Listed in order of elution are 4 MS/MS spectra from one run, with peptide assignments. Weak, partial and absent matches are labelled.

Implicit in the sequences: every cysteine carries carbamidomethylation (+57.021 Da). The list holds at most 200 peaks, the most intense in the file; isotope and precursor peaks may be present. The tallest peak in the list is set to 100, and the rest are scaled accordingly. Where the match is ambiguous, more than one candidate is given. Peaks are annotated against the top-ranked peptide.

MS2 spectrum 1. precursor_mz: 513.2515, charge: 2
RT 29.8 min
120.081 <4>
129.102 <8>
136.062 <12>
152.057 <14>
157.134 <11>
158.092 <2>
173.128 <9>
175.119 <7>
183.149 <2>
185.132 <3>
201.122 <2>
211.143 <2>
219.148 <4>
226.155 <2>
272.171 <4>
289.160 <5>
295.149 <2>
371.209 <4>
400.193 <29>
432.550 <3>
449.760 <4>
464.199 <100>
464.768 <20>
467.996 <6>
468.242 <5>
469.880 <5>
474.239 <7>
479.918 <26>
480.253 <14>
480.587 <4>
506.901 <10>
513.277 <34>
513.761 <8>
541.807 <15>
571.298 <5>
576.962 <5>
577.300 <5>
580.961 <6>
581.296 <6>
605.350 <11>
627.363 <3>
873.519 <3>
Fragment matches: none
Possible peptides: unknown

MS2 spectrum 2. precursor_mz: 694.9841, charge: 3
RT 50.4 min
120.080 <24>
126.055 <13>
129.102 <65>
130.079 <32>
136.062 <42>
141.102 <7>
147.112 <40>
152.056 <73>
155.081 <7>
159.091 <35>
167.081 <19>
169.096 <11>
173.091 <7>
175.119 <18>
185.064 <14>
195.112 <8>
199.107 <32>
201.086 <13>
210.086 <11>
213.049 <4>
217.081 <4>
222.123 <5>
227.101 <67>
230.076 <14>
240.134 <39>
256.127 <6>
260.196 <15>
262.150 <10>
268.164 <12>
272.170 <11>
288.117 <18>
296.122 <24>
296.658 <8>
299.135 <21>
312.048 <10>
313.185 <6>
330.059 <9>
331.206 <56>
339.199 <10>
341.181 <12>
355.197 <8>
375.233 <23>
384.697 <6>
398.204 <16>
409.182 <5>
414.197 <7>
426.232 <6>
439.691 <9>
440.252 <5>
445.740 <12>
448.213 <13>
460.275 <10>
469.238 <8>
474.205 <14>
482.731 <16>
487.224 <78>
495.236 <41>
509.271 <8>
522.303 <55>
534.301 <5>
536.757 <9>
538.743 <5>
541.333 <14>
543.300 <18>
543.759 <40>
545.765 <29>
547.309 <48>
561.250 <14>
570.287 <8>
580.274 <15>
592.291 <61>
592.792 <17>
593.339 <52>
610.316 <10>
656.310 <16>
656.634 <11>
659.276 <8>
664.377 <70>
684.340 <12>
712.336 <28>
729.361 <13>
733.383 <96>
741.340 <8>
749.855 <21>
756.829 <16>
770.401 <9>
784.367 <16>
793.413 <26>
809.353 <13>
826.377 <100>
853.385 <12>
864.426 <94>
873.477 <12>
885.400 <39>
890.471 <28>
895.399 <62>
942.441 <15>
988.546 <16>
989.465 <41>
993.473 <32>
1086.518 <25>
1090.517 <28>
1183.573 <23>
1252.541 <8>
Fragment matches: y9 (989.465); y9^2+ (495.236); y10 +P (1086.518); y10^2+ (543.759); y11 +P (1183.573); y11^2+ (592.291); y17^2+ (942.441); y10-H3PO4 (988.546); y11-H3PO4^2+ (543.300); y11^2+ 13C (592.792)
Possible peptides:
* GAADEVEVEPPEPPGPVAS[+79.9663]R (35%)

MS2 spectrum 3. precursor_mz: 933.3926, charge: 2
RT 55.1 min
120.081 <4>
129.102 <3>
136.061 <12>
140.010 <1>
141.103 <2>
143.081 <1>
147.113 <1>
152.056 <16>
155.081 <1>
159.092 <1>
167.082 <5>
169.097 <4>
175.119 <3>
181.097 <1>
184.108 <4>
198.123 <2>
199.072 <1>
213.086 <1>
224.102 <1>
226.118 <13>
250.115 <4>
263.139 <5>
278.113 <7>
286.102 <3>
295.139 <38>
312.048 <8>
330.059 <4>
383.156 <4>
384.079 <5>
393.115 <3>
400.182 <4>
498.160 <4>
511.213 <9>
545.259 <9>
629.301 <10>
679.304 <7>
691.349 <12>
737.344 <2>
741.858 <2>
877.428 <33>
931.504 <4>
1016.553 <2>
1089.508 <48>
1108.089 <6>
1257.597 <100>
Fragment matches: y2 +PF (263.139); y6 (691.349); y7 +W (877.428); y9 +PD (1089.508); y9^2+ (545.259); y11 +PA (1257.597); y11^2+ (629.301); y13^2+ +PQ (741.858); b3 +SES[+79.9663] (384.079); b2-H2O (199.072); b3-H3PO4 (286.102); b4-H3PO4 (383.156); b5-H3PO4 (511.213); b7-H3PO4 (679.304); int PA-CO (141.103); int PA (169.097); int PQ-CO (198.123); int PD (213.086); int PQ (226.118); int S[+79.9663]PQ (393.115); imm F (120.081); imm W (159.092)
Possible peptides:
* SES[+79.9663]PQPAPDWGSQRPF (70%)
* S[+79.9663]ESPQPAPDWGSQRPF (20%)
These differ only in where the modification sits.

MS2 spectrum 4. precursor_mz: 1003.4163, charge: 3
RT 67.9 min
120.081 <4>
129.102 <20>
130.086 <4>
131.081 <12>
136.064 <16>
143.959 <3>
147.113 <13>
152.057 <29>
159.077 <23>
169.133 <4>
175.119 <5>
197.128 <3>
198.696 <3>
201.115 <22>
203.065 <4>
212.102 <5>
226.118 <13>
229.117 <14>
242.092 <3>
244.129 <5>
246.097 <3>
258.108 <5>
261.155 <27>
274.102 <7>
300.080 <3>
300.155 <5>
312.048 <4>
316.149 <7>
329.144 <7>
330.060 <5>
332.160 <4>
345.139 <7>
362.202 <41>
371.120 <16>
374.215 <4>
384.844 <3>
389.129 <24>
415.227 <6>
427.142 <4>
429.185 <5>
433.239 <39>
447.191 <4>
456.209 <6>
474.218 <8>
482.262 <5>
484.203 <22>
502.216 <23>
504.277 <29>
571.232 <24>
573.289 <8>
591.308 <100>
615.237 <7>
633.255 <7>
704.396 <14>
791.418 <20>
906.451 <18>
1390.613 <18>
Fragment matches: y1 +K (147.113); y2 +N (261.155); y2^2+ (131.081); y3 +T (362.202); y4 +A (433.239); y5 +A (504.277); y6 +S (591.308); y7 +I (704.396); y8 +S (791.418); y9 +D (906.451); b2 +SA (159.077); b3 +D (274.102); b4 +D (389.129); b5 +L (502.216); b6 +M (633.255); y1-H2O (129.102); y1-NH3 (130.086); y2-NH3 (244.129); y4-H2O (415.227); y14-H3PO4 (1390.613); b4-H2O (371.120); b5-H2O (484.203); b6-H2O (615.237); a5 (474.218); int DS (203.065); int DL (229.117); int EQ (258.108); int DLA (300.155); int SID (316.149); int AEQ (329.144); int LMS (332.160); int DLMS (447.191)
Possible peptides:
* SADDLMSIDLAEQMANDS[+79.9663]DDSISAATNK (95%)
Error: -1.4 ppm
Matched intensity: 74%
Bond coverage: 14 of 27

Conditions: The analysed material came from Homo sapiens. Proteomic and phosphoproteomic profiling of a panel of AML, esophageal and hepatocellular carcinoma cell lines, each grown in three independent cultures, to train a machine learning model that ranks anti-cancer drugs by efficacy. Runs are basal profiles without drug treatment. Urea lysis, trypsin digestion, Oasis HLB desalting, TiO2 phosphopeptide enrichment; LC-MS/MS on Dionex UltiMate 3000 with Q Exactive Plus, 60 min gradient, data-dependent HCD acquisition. Conditions of this sample: material: cancer cell line. The digest was prepared with trypsin. Spectra from Q Exactive Plus.